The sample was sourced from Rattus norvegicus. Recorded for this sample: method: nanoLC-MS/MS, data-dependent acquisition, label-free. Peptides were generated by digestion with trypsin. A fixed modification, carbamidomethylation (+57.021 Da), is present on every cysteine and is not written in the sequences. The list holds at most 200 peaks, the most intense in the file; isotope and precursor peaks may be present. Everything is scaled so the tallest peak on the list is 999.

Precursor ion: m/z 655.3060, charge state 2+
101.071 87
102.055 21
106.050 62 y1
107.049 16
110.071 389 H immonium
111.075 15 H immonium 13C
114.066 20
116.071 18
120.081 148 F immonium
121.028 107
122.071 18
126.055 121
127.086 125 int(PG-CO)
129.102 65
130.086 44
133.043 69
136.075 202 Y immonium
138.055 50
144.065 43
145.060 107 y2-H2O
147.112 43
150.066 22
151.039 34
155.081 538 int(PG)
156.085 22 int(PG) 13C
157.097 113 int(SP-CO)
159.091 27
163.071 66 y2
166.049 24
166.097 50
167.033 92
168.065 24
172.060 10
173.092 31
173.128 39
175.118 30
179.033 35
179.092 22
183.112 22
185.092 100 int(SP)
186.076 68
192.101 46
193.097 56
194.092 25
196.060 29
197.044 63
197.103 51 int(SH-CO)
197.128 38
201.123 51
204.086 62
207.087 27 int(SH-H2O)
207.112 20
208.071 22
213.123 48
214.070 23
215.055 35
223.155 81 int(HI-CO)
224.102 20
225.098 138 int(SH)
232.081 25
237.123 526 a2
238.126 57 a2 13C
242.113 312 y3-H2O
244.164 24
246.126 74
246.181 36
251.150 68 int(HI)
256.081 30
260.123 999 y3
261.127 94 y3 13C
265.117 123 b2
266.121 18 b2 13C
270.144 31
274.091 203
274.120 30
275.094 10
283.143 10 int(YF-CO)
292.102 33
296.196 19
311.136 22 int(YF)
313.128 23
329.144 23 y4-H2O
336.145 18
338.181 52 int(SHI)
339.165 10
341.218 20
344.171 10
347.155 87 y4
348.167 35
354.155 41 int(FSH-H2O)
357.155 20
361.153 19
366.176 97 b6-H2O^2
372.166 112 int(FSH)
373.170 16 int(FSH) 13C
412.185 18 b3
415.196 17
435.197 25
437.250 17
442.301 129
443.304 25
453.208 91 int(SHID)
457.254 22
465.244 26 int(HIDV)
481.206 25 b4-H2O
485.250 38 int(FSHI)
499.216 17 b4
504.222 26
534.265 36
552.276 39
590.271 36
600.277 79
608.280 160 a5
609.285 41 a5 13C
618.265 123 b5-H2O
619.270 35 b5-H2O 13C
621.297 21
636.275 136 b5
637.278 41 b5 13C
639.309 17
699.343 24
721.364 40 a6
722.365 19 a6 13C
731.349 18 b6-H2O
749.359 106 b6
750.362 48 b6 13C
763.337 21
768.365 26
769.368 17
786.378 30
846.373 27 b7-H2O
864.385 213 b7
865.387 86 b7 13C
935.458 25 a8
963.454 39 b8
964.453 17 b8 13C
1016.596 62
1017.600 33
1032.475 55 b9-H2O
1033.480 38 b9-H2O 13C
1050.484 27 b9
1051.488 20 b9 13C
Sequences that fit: {"TYFSHIDVSPGS": 0.99}
Formula: C59H84N14O20 | Calculated mass: 1308.5986 Da | Share of listed intensity explained: 67% | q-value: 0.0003 | Cleavage: one end was not made by the enzyme | Order not fixed by the main ion series: T1-Y2